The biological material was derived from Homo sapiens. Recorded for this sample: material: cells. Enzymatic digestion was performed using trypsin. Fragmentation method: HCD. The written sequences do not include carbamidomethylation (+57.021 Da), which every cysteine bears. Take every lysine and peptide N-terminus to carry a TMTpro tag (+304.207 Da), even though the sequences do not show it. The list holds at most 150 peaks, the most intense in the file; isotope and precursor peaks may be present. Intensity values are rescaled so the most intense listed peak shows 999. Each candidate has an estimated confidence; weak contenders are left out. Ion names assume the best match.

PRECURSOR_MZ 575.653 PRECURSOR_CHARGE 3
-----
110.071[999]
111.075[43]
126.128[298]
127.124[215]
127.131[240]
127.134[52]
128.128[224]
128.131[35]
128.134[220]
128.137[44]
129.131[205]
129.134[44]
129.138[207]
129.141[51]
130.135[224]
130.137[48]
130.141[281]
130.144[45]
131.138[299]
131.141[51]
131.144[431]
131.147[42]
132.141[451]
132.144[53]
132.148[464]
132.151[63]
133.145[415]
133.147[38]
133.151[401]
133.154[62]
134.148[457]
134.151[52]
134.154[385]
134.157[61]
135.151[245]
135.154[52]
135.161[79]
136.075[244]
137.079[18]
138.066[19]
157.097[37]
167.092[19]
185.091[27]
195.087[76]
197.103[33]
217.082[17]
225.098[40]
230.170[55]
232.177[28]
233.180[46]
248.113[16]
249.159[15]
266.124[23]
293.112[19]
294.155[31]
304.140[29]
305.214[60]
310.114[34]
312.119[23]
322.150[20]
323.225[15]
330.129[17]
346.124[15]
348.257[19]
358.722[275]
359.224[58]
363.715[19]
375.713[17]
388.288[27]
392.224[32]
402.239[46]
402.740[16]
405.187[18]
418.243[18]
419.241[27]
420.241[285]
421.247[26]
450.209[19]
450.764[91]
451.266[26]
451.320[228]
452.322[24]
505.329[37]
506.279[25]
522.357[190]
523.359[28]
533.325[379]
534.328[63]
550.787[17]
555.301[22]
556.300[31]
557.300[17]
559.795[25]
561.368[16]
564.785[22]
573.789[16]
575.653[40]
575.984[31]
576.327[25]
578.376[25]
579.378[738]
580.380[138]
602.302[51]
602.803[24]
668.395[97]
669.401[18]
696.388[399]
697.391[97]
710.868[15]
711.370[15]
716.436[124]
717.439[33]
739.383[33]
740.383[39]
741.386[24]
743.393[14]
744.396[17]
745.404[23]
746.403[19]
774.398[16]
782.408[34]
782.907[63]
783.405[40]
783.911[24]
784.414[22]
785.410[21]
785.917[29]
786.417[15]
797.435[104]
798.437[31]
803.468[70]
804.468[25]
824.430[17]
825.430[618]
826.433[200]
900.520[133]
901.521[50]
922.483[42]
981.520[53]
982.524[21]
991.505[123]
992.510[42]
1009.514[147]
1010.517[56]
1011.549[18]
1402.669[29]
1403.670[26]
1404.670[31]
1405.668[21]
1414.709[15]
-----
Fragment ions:
451.320,y1 +K
522.357,y2 +A
579.378,y3 +G
716.436,y4 +H
358.722,y4²⁺
803.468,y5 +S
402.239,y5²⁺
900.520,y6 +P
450.764,y6²⁺
420.241,b1 +D
533.325,b2 +L
696.388,b3 +Y
825.430,b4 +E
922.483,b5 +P
1009.514,b6 +S
573.789,b7²⁺ +H
602.302,b8²⁺ +G
561.368,y3-H2O
1011.549,y7-H2O
506.279,y7-H2O²⁺
991.505,b6-H2O
564.785,b7-H2O²⁺
505.329,a2
668.395,a3
797.435,a4
981.520,a6
575.653,prec³⁺
157.097,PS-CO internal
167.092,HG-CO internal
185.091,PS internal
195.087,HG internal
197.103,SH-CO internal
225.098,SH internal
266.124,HGA internal
293.112,YE internal
304.140,PSH-H2O internal
322.150,PSH internal
450.209,PSHGA internal
110.071,immonium H
136.075,immonium Y
305.214,whole tag
126.128,reporter
127.124,reporter
127.131,reporter
127.134,reporter
128.128,reporter
128.131,reporter
128.134,reporter
128.137,reporter
129.131,reporter
129.134,reporter
129.138,reporter
129.141,reporter
130.135,reporter
130.137,reporter
130.141,reporter
130.144,reporter
131.138,reporter
131.141,reporter
131.144,reporter
131.147,reporter
132.141,reporter
132.144,reporter
132.148,reporter
132.151,reporter
133.145,reporter
133.147,reporter
133.151,reporter
133.154,reporter
134.148,reporter
134.151,reporter
134.154,reporter
134.157,reporter
135.151,reporter
135.154,reporter
135.161,reporter
111.075,immonium H isotope
137.079,immonium Y isotope
359.224,y4²⁺ isotope
402.740,y5²⁺ isotope
421.247,b1 isotope
451.266,y6²⁺ isotope
452.322,y1 isotope
523.359,y2 isotope
534.328,b2 isotope
575.984,prec³⁺ isotope
580.380,y3 isotope
602.803,b8²⁺ isotope
669.401,a3 isotope
697.391,b3 isotope
717.439,y4 isotope
798.437,a4 isotope
804.468,y5 isotope
826.433,b4 isotope
901.521,y6 isotope
982.524,a6 isotope
992.510,b6-H2O isotope
1010.517,b6 isotope
Rank 1: DLYEPSHGAK, 0.99
Share of listed intensity explained: 91% | Cleavages seen: 9 of 9 | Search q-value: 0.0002 | Species: Homo sapiens | Order taken from the database: none